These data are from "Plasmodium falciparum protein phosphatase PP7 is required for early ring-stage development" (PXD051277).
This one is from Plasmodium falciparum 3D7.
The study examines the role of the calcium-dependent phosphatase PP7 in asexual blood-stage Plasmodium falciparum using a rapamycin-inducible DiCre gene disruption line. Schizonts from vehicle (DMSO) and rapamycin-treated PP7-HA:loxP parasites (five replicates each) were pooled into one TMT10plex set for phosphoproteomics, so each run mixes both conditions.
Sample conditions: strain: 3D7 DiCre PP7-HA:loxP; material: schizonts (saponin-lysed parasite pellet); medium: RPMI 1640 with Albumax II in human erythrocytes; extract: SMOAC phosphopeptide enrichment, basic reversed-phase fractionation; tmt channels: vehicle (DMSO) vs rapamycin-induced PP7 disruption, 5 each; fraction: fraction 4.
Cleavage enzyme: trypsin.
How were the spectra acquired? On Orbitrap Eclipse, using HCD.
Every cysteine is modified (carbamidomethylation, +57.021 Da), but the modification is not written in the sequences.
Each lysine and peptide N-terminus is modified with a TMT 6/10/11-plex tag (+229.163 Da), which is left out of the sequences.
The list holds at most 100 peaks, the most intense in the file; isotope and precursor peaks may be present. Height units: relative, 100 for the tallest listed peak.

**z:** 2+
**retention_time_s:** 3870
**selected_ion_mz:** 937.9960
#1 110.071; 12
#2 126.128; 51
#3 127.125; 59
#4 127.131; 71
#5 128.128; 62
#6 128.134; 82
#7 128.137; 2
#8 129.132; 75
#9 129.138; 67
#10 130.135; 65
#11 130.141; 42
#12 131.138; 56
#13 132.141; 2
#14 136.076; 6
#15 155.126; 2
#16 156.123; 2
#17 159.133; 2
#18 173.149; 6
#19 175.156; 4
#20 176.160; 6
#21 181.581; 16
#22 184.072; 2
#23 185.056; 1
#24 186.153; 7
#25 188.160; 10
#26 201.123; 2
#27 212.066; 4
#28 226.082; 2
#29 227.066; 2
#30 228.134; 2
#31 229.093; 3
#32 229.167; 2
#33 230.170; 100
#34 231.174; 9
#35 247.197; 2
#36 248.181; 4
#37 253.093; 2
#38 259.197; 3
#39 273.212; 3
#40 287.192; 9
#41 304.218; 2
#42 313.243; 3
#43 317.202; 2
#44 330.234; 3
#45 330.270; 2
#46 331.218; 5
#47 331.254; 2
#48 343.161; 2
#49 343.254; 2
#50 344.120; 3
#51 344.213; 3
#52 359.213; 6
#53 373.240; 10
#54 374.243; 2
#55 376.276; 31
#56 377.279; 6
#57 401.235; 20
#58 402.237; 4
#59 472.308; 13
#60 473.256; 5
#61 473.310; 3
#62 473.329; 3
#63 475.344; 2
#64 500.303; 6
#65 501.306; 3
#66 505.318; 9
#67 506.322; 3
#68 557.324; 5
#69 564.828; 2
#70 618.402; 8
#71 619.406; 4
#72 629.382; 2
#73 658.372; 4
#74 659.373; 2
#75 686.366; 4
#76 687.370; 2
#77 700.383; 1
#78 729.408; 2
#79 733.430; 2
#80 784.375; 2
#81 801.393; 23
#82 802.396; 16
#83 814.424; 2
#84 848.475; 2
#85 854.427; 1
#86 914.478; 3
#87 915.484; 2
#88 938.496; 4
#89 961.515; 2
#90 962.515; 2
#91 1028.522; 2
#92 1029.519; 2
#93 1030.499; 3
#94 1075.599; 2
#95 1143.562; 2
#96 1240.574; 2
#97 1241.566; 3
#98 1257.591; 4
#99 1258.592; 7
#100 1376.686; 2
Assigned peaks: 230.170 cleaved tag, 128.134 reporter ion, 129.132 reporter ion, 127.131 reporter ion, 129.138 reporter ion, 130.135 reporter ion, 128.128 reporter ion, 127.125 reporter ion, 131.138 reporter ion, 126.128 reporter ion, 130.141 reporter ion, 376.276 y1, 801.393 b6, 401.235 b2, 802.396 b6 iso1, 472.308 a3, 373.240 a2, 231.174 cleaved tag iso1, 505.318 y2, 287.192 b1, 618.402 y3, 500.303 b3, 377.279 y1 iso1, 557.324 b4, 402.237 b2 iso1, 658.372 a5, 619.406 y3 iso1, 1257.591 b10, 686.366 b5, 506.322 y2 iso1, 259.197 a1, 501.306 b3 iso1, 914.478 b7, 473.310 a3 iso1, 344.120 NND internal, 1028.522 b8, 374.243 a2 iso1, 687.370 b5 iso1, 733.430 y4, 1240.574 b10-NH3, 915.484 b7 iso1, 1029.519 b8 iso1, 343.161 DIN internal, 961.515 y6, 659.373 a5 iso1, 784.375 b6-NH3, 132.141 reporter ion iso1, 128.137 reporter ion
Best match: GNVGEDINNDIEK
Posterior probability: 99%
Modified residues: only the fixed ones | Formula: C73[13C]8H133N19[15N]2O29 | Error: -0.7 ppm | Share of listed intensity explained: 84% | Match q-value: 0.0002 | Source protein: Alpha/beta-hydrolase, putative (PF3D7_1328500, A0A5K1K859) | Protein's organism: Plasmodium falciparum | Order not fixed by the main ion series: none